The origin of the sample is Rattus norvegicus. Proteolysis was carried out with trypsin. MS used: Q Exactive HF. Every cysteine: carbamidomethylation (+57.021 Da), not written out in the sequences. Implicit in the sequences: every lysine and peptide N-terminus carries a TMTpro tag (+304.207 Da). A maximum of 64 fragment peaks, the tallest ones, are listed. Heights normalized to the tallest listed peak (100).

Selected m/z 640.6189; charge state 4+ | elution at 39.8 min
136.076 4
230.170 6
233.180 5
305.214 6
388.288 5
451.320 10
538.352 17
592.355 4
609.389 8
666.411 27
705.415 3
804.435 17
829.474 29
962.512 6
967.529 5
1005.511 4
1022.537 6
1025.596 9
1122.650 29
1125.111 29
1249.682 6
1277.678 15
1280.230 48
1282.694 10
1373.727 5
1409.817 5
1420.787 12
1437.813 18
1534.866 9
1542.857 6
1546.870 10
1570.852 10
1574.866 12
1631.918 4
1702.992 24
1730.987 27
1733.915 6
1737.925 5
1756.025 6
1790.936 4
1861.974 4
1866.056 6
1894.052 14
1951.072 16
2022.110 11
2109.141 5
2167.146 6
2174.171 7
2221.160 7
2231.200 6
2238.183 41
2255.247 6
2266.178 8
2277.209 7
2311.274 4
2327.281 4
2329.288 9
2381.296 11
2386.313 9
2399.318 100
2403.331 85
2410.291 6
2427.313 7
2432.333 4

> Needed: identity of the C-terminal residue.
It is lysine (K).

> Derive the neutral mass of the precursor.
Taking the proton mass 1.00728 off the m/z and then multiplying by 4 gives 2558.446 Da.

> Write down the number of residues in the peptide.
The peptide is 15 residues long.

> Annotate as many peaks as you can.
136.076 immonium Y; 305.214 cleaved tag; 451.320 y1; 538.352 y2; 592.355 b2; 609.389 y3; 666.411 y4; 804.435 b4; 829.474 y5; 967.529 b12-NH3++; 1005.511 b6; 1025.596 y7; 1122.650 y8; 1280.230 precursor++; 1409.817 a7; 1420.787 b7-NH3; 1437.813 b7; 1534.866 b8; 1631.918 b9; 1702.992 a10; 1730.987 b10; 1756.025 y11; 1866.056 a11; 1894.052 b11; 1951.072 b12; 2022.110 b13; 2109.141 b14

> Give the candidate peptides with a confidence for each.
  MRPDNSKPPVYGASK | 0.99

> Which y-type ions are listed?
y1, y2, y3, y4, y5, y7, y8 and y11.

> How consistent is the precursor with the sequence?
Taking 640.6188 as the calculated m/z, the error equals +0.2 ppm.

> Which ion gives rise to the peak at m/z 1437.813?
m/z 1437.813 corresponds to b7, i.e. the first 7 residues (MRPDNSK), charge 1+.

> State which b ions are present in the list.
b2, b4, b6, b7, b8, b9, b10, b11, b12, b13 and b14.